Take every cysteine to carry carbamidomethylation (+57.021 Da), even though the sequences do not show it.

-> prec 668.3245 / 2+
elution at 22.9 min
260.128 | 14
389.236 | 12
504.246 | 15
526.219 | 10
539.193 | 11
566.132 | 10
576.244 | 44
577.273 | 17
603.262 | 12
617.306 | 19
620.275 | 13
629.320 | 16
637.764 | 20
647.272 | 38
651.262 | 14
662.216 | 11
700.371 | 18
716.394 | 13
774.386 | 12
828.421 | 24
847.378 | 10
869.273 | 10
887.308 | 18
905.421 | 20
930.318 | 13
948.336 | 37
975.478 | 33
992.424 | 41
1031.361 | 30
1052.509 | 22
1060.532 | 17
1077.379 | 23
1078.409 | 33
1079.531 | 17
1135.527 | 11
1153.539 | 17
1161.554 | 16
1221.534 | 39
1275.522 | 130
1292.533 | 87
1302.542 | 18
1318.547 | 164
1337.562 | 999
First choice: TSATFAQLPDER (tentative, 60%)
Assignments: 975.478 y8, 828.421 y7, 629.320 y5, 1161.554 b11, 260.128 b3

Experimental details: Species: Periconia digitata. Conditions of this sample: strain: Y3 (CNCM I-4278); material: mycelium. Digestion: trypsin. The instrument used was timsTOF Pro.